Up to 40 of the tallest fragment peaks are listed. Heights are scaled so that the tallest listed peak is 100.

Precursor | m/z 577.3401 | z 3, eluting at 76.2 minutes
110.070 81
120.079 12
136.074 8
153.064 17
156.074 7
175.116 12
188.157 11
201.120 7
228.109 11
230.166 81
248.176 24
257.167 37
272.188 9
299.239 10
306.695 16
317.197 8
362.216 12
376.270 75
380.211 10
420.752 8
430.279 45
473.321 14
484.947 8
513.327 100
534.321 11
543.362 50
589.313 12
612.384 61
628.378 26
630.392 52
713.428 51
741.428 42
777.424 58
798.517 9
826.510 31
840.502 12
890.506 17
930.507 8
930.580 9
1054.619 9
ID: (+229.16)-SLLSM(+15.99)LVEVHK(+229.16) [secure]
Modifications: a TMT 6/10/11-plex tag on the N-terminus, oxidation on M5 and a TMT 6/10/11-plex tag on K11 | Elemental formula: C72[13C]8H138N16[15N]2O21S | Calculated monoisotopic mass: 1729.0214 Da | Share of listed intensity explained: 77% | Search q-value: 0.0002 | Source protein: Carboxypeptidase D (Cpd, O89001) | Order taken from the database: E8-V9
Labelled peaks: 513.327 = y2, 230.166 = whole tag, 110.070 = imm(H), 376.270 = y1, 612.384 = b4-H2O, 777.424 = b5, 630.392 = b4, 713.428 = b5-CH4SO, 543.362 = b3, 430.279 = b2, 741.428 = y4, 257.167 = y2++, 826.510 = b6-CH4SO, 890.506 = b6, 840.502 = y5, 362.216 = y4-H2O++, 1054.619 = b8-CH4SO, 317.197 = b1, 420.752 = y5++, 201.120 = internal LS

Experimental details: Sample from Mus musculus. Experimental condition: run type: fraction series; material: striatum; mixed conditions: vehicle + L-dopa and sitagliptin + L-dopa; fraction: fraction 03. The sample was digested using trypsin. Setup: Orbitrap Exploris 240, HCD.